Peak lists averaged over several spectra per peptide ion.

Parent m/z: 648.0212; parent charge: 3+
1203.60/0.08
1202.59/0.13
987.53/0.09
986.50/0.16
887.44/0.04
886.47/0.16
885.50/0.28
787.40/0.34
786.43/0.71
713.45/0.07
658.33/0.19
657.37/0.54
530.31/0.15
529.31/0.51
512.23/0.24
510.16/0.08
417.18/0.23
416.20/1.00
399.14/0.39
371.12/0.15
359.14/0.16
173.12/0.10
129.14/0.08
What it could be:
#1 DLGLLVEDTTVEQLGIAR (confident, 99%)
Modified residues: none
Chemical formula: C84H144N22O30
Monoisotopic mass: 1941.0419 Da
Intensity explained: 94%
Fragment annotation: y3 359.14; y4 416.20; y5 529.31; y6 657.37; y7 786.43; y8 885.50; y9 986.50; y11 1202.59; b4 399.14; b5 512.23; a4 or b7^2 371.12; y4 iso1 417.18; y5 iso1 530.31; y6 iso1 658.33; y7 iso1 787.40; y8 iso1 886.47; y9 iso1 987.53; y11 iso1 1203.60

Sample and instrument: The analysed material came from Zea mays. Fragmentation was carried out by HCD. The fragment scans are low resolution (about ±0.5 m/z).